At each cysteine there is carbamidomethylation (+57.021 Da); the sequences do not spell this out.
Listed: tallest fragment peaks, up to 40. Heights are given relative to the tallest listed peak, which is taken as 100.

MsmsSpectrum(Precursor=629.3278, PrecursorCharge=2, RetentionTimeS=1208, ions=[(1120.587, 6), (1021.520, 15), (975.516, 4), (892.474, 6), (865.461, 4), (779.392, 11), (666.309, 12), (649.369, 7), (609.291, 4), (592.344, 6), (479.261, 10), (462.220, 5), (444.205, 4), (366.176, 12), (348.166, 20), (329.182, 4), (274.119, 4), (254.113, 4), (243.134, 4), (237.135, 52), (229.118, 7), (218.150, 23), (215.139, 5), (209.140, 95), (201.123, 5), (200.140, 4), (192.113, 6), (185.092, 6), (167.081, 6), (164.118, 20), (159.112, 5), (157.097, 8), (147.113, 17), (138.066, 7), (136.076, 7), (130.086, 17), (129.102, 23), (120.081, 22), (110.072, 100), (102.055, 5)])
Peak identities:
- imm E, 102.055
- imm H, 110.072
- imm F, 120.081
- y1-H2O+, 129.102
- y1-NH3+, 130.086
- y1+, 147.113
- y2-H2O+, 200.140
- y2-NH3+, 201.123
- a2+, 209.140
- int EI-CO, 215.139
- y2+, 218.150
- int VE, 229.118
- b2+, 237.135
- int EI, 243.134
- y3-H2O+, 329.182
- b3-H2O+, 348.166
- b3+, 366.176
- y4-H2O+, 444.205
- y4+, 462.220
- b4+, 479.261
- b5+, 592.344
- y5+, 609.291
- b6+, 649.369
- y6+, 666.309
- y7+, 779.392
- y8+, 892.474
- y9+, 1021.520
- y10+, 1120.587
Proposed sequence: HVEILGFS[Formyl]EAK [high]
Mods: formylation on S8
Chemical formula: C57H88N14O18
Precursor mass error: +0.8 ppm
Bond coverage: 9 of 10
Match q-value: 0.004
From protein: NACHT, LRR and PYD domains-containing protein 3 (Nlrp3, Q8R4B8)
Neutral mass: 1256.641 Da
Residues the ladder does not order: S8-E9

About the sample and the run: Species: Mus musculus. Proteolysis: trypsin. Data were collected with HCD fragmentation on Q Exactive HF.